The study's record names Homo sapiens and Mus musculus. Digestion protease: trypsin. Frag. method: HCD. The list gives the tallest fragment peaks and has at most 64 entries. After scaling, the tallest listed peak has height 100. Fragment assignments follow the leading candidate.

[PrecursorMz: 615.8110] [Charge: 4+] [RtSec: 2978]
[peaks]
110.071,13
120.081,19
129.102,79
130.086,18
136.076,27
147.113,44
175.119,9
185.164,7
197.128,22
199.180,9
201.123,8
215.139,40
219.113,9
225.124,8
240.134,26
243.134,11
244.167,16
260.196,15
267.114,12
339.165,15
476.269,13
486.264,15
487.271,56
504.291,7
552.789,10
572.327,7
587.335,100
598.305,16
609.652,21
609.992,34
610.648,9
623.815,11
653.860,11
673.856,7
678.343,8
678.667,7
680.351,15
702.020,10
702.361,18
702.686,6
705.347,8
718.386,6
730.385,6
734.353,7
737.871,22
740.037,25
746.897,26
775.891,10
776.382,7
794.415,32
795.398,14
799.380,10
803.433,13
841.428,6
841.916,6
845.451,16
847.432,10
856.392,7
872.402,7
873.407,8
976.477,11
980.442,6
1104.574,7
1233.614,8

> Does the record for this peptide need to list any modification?
Yes, it has carbamidomethylation on C5.

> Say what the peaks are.
y1 +K 147.113, y2 +L 260.196, y4 +SE 476.269, y6 +EI 718.386, y7 +E 847.432, y8 +E 976.477, y9 +K 1104.574, y9^2 552.789, y10 +E 1233.614, y11^2 +L 673.856, y12^2 +L 730.385, y12^3 487.271, y13^2 +Q 794.415, y16^3 +C[+57.0215]RE 678.343, y17^3 +A 702.020, y18^3 +N 740.037, b2 +EL 243.134, b18^3 734.353, y1-18 129.102, y1-17 130.086, y5-17 572.327, b2-18 225.124, b3-18 339.165, a2 215.139, y17^3 13C 702.361

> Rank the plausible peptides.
{"ELNAC[+57.0215]REQLLEKEEEISELK": 0.99}

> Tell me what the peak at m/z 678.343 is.
Identity of m/z 678.343: y16^3 - the last 16 residues (CREQLLEKEEEISELK), charge 3+.